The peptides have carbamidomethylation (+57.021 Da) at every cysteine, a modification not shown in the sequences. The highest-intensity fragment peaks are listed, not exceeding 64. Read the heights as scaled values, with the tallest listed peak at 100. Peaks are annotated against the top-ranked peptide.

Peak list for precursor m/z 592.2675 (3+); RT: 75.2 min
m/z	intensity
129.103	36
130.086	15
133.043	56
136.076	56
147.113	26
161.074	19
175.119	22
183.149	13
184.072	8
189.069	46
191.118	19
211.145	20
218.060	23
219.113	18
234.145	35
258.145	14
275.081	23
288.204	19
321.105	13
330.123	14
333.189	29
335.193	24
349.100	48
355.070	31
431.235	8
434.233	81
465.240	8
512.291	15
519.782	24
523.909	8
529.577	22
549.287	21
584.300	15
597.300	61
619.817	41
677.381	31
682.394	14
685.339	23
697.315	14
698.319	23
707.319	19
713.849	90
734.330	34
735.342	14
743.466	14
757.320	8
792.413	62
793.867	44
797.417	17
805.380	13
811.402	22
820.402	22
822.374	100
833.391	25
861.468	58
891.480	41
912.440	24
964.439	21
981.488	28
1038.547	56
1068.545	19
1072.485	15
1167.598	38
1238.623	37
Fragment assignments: y1 +K (147.11); y2 +S (234.15); y3 +T (335.19); y5 +DV (549.29); y6 +K (677.38); y7 +D (792.41); y8 +V (891.48); y9 +F (1038.55); y9²⁺ (519.78); y10 +E (1167.60); y10²⁺ (584.30); y11 +A (1238.62); y11²⁺ (619.82); y12²⁺ +M (685.34); y13²⁺ +G (713.85); y14²⁺ +C (793.87); y14³⁺ (529.58); y15²⁺ +G (822.37); b2 +MG (189.07); b3 +C (349.10); y1-H2O (129.10); y1-NH3 (130.09); a2 (161.07); a3 (321.11); int GC (218.06); int GCG (275.08); immonium C(cam) (133.04)
Suggested sequence: MGCGMAEFVDKDVTSK, confident
Error: +4.0 ppm; Share of listed intensity explained: 54%; Cleavages seen: 14 of 15; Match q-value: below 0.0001

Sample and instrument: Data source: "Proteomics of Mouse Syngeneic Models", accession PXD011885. The sample under study is from Mus musculus. Recorded for this sample: strain: EMT6; tumor type: breast cancer; extract: membrane-enriched fraction. The proteins had been digested by trypsin. Spectra were recorded on Q Exactive using HCD fragmentation.